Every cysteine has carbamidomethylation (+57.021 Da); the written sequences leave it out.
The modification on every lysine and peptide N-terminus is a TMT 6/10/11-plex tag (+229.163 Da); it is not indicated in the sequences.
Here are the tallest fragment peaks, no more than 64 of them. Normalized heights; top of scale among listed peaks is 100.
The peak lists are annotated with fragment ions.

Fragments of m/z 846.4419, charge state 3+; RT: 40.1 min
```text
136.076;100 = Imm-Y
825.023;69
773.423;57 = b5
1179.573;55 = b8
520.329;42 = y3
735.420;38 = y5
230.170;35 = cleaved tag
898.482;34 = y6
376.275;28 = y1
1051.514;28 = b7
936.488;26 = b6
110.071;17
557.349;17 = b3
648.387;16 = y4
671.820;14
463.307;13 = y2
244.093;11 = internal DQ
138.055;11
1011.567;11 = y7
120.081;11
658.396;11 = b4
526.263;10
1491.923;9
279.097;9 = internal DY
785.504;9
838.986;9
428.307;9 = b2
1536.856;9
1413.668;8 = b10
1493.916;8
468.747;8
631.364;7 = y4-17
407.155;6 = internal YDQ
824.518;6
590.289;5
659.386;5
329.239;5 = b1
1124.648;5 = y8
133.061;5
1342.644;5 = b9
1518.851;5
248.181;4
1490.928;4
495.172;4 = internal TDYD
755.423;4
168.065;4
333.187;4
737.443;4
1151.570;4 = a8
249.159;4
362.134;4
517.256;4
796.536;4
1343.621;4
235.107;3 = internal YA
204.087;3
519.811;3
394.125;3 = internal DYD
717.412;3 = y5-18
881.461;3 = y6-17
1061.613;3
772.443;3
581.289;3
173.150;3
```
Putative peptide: VVETDYDQYALLYSQGSK [0.99]
PTMs: only the fixed ones
Calculated monoisotopic mass: 2536.3103 Da
Precursor error: -2.5 ppm
Bonds covered: 17 of 17
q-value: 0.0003
Neutral mass: 2536.304 Da
Specificity: one end was not made by the enzyme
Order taken from the database: none

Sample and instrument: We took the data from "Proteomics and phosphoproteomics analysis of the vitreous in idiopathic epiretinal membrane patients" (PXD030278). Organism(s): Homo sapiens. Proteolysis: trypsin. Mass spectrometer: Orbitrap Exploris 480. Fragmentation method: HCD.